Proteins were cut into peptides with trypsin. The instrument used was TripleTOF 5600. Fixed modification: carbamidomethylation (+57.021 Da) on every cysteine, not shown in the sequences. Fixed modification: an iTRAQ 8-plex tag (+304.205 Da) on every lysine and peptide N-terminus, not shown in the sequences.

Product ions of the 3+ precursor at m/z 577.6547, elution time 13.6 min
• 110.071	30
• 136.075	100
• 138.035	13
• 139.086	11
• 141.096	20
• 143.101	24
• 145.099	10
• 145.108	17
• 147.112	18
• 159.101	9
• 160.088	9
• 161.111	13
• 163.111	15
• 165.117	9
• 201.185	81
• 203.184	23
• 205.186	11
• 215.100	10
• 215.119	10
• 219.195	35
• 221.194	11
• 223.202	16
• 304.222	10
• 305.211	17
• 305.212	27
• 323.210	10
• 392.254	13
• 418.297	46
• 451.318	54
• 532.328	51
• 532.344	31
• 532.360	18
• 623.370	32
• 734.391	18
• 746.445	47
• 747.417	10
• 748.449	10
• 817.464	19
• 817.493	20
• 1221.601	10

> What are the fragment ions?
136.08 Imm-Y, 305.21 whole tag, 418.30 b1, 451.32 y1, 532.34 b2, 623.37 y3, 734.39 y4-NH3, 746.45 b4, 817.46 b5

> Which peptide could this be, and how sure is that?
LNVDAYQGDK
P(correct): 99%

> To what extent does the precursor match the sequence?
Theoretical m/z 577.6560; mass error -2.2 ppm.

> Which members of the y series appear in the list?
y1 and y3.

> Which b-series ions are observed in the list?
b1, b2, b4 and b5.